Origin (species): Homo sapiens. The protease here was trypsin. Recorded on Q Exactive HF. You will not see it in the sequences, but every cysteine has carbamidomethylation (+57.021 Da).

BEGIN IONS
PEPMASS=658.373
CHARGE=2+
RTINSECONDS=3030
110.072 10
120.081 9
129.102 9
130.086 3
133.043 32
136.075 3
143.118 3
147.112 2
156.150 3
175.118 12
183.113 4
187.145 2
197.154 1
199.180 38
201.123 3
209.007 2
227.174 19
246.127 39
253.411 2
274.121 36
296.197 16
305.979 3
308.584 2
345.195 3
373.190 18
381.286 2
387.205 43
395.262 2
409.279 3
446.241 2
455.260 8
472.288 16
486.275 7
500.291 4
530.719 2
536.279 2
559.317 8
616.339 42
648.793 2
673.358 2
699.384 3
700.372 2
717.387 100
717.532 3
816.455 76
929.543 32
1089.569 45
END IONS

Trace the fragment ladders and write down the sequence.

The neutral mass calculated from the precursor m/z 658.373 and charge 2+ is 1314.731 Da.

The y series is read from the C-terminus and starts from water plus a proton (19.018):
y1 175.118: +156.100 = R
y? 472.288: +297.170 = a gap that this step does not resolve
y? 559.317: +87.029 = S
y? 616.339: +57.022 = G
y? 717.387: +101.048 = T
y? 816.455: +99.068 = V
y? 929.543: +113.088 = L/I
y? 1089.569: +160.026 = C(+57.02)
The last y ion falls 226.17 short of MH+, which corresponds to perhaps L/I + L/I

b series from the N-terminal end, starting value H+ (1.007):
b2 227.174: +226.167 = perhaps L/I + L/I
b3 387.205: +160.031 = C(+57.02)
b4 500.291: +113.086 = L/I

Putting the steps together: {226.167}CLVTGS{297.170}R. This is not a full sequence. L is written for L/I.

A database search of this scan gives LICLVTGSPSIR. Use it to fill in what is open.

226.167: LI, 226.168 by calculation
297.170: PSI, 297.169 by calculation
The peptide's calculated mass is 1314.733 Da.

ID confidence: 99%
Marked peaks:
717.387 y7
816.455 y8
1089.569 y10
387.205 b3
616.339 y6
246.127 int IC-CO
199.180 a2
274.121 int IC
929.543 y9
133.043 immonium C(cam)
227.174 b2
373.190 int CLV
472.288 y4
175.118 y1
559.317 y5
455.260 y4-NH3
486.275 int ICLV
500.291 b4
183.113 int VT-H2O
201.123 int VT
699.384 y7-H2O
536.279 y10-H2O++